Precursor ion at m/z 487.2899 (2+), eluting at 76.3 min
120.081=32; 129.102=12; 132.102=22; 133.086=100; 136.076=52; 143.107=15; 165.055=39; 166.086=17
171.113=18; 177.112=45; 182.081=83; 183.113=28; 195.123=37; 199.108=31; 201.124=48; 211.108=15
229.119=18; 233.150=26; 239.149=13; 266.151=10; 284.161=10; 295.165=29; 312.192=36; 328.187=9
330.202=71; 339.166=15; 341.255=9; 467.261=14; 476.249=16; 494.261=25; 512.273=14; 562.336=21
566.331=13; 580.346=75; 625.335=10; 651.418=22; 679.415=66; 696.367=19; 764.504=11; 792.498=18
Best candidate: (-17.03)-QVQKIVLY (prob. 0.99)
Mods: cyclisation to pyroglutamate on the N-terminus | Elemental formula: C47H76N10O12 | Calculated mass: 972.5644 Da | Explained intensity: 39% | Cleavages seen: 6 of 7 | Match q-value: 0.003 | From protein: Clathrin heavy chain 1 (CLTC, Q00610) | Organism: Homo sapiens
Explained peaks: Imm-Y 136.08, y1 182.08, a2 183.11, b2 211.11, y2 295.17, b3 339.17, internal KIV 341.26, b4 467.26, b5-H2O 562.34, b5 580.35, a6 651.42, b6 679.42, a7 764.50, b7 792.50

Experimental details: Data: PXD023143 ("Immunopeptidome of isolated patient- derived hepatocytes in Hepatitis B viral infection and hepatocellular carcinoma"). The sample derives from Homo sapiens. Recorded for this sample: extract: HLA-I bound peptides (immunoprecipitation). Enzyme field: none; sample not digested. Precursors were fragmented using HCD; instrument: Orbitrap Fusion Lumos.